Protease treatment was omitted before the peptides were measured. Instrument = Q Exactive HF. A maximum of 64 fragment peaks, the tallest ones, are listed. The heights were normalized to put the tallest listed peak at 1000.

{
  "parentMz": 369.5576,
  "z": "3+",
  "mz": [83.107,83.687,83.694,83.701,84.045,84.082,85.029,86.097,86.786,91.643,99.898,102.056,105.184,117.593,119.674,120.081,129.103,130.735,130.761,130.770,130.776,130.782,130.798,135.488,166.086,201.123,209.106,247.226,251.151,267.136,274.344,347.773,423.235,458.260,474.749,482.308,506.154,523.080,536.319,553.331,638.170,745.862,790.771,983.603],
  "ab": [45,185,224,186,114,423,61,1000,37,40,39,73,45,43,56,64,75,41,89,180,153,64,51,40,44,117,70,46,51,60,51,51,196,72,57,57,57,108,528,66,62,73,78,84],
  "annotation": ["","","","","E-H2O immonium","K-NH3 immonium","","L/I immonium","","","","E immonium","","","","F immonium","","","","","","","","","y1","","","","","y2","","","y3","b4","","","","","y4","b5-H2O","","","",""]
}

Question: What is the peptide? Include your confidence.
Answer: KVTELLRTF [confident]

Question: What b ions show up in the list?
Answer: b4.

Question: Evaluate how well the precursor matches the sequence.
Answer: The calculated m/z equals 369.5571; accordingly, the error equals +1.3 ppm.

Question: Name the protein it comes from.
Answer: Syntaxin-binding protein 2 (STXBP2, Q15833), residues 302 to 310.